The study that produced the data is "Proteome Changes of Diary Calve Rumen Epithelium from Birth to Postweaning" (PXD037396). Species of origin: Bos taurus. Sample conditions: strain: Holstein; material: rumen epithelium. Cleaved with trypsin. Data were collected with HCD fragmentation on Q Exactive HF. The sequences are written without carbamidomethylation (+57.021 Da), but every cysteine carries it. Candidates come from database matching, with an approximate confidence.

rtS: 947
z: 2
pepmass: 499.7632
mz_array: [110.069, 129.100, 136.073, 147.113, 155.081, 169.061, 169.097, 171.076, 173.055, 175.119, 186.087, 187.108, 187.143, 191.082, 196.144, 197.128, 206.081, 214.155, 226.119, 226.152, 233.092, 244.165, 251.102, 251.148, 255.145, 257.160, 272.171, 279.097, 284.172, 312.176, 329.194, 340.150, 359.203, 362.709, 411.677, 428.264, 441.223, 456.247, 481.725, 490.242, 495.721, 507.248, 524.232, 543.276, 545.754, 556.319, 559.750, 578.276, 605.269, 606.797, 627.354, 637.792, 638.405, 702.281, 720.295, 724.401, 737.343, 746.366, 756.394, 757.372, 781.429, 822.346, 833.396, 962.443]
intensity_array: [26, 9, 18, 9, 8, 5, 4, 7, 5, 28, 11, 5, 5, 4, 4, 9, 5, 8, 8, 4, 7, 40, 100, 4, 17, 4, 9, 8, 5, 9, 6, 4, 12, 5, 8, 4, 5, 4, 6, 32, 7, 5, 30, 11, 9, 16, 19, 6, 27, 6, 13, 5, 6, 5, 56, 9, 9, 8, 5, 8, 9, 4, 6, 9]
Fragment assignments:
147.113	y1
244.165	y2
757.372	y7
456.247	b4
543.276	b5
340.150	b3-NH3
737.343	b7-H2O
214.155	a2
Rank 1: QLDVSPDPK
Confidence in the match: 90%
Next best: n/a
Formula: C43H71N11O16
Theoretical neutral mass: 997.5080 Da
Intensity explained: 12%
Bond coverage: 5 of 8
Measured neutral mass: 997.512 Da
Order not shown by the fragments: Q1-L2, D3-V4, P6-D7
Looks chimeric with: DYDDMSPR, 2+, precursor 499.70. Ions: y1 175.119, y2 272.171, b2 279.097, y3 359.203, y4 490.242, y5 605.269, y6 720.295